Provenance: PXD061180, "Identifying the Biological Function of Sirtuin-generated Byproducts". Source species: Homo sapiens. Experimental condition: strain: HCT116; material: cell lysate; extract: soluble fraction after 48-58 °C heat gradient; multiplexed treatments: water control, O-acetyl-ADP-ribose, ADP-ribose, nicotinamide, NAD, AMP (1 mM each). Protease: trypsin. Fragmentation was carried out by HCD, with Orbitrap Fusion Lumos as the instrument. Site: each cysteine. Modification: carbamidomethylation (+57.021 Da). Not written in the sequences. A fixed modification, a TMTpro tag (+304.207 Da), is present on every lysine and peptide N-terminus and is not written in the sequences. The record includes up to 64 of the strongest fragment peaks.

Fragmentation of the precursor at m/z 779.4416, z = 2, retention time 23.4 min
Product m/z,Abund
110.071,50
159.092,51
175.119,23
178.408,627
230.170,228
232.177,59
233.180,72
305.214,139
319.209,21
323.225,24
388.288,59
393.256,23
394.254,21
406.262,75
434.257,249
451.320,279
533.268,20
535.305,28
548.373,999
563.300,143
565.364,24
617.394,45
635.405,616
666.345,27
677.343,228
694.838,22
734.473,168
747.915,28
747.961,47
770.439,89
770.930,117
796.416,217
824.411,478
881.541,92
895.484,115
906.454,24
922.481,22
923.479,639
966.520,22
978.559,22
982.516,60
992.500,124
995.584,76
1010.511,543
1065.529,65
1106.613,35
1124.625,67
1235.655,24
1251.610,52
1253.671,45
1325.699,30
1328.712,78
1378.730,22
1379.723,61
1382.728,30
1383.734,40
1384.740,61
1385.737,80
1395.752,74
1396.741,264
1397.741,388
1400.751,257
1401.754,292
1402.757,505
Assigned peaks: 305.214: whole tag | 406.262: a1 | 434.257: b1 | 451.320: y1 | 535.305: a2 | 548.373: y2 | 563.300: b2 | 617.394: y3-H2O | 635.405: y3 | 677.343: b3 | 734.473: y4 | 770.439: p-H2O(2+) | 770.930: p-NH3(2+) | 796.416: a4 | 824.411: b4 | 881.541: y5 | 895.484: a5 | 906.454: b5-NH3 | 923.479: b5 | 978.559: y6-NH3 | 982.516: a6 | 992.500: b6-H2O | 995.584: y6 | 1010.511: b6 | 1106.613: y7-H2O | 1124.625: y7
Leading candidate: EENFVSPK [0.99]
Modified residues: only the fixed ones; Calculated monoisotopic mass: 1556.8696 Da; Explained intensity: 60%; Backbone bonds with an ion: 7 of 7; Species: Homo sapiens; Order not fixed by the main ion series: none